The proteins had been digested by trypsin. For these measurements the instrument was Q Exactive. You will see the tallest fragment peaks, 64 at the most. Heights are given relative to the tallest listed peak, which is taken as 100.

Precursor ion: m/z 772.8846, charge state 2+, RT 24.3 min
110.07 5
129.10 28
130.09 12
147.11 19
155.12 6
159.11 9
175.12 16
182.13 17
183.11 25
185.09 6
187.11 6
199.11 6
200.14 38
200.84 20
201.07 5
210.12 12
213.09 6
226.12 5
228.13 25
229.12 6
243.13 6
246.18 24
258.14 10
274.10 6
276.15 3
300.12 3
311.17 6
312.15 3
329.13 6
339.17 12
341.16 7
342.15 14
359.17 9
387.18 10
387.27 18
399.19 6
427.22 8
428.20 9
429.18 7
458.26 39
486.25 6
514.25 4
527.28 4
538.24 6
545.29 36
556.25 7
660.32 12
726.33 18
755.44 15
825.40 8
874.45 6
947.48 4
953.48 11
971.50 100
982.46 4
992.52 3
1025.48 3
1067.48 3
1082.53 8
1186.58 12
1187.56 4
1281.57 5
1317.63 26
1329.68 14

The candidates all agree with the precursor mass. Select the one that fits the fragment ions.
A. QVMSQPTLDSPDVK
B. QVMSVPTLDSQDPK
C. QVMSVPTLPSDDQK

QVMSQPTLDSPDVK, listed as A.

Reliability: confident
Ion assignments:
971.50 y9
458.26 y4
200.14 a2
545.29 y5
129.10 y1-H2O
1317.63 y12
228.13 b2
246.18 y2
147.11 y1
342.15 b3-NH3
660.32 y6
130.09 y1-NH3
1186.58 y11
210.12 b2-H2O
953.48 y9-H2O
359.17 b3
428.20 b4-H2O
1082.53 y10-NH3
427.22 PTLD internal
556.25 b5-H2O
429.18 b4-NH3
341.16 b3-H2O
185.09 SP internal
486.25 y9^2
229.12 LD internal
874.45 y8
213.09 PD internal
399.19 SPDV internal
199.11 PT internal
1281.57 b12-H2O
226.12 QP internal
982.46 b9-H2O
527.28 y5-H2O
300.12 DSP internal
312.15 PDV internal